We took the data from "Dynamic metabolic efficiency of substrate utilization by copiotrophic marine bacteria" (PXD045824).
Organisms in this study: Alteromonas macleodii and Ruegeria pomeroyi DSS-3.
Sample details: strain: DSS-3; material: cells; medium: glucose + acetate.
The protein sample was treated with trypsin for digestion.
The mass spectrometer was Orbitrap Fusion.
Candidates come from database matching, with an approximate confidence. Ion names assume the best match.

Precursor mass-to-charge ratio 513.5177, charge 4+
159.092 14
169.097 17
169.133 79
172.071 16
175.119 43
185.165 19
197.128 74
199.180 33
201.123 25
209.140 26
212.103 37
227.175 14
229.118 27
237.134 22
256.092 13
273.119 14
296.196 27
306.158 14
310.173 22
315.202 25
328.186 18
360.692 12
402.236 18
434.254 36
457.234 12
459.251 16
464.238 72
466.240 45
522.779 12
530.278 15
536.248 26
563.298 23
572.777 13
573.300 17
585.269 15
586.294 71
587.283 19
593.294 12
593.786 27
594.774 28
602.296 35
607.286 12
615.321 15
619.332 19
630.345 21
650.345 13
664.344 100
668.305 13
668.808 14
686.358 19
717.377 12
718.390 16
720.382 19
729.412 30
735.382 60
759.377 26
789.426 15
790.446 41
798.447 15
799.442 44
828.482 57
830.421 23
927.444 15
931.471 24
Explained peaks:
- 172.071: b2
- 256.092: b3-NH3
- 273.119: b3
- 434.254: y3
- 563.298: y4
- 593.294: b11-H2O^2
- 593.786: b11-NH3^2
- 602.296: b11^2
- 619.332: int. PLRHD
- 664.344: y5
- 717.377: y6-H2O
- 720.382: int. PLRHDT
- 735.382: y6
Interpretation: NGTPLRHDTPNIATEMRK
Assignment confidence: 0.90
Mods: none | Chemical formula: C85H143N29O28S | Calculated mass: 2050.0378 Da | Precursor mass error: +1.9 ppm | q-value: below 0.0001 | Source protein: Phosphonate monoester hydrolase, putative (SPOA0390, Q5LKJ1) | Protein positions: 74-91 | Stretches of unproven order: N1-G2, P4-N11, M16-K18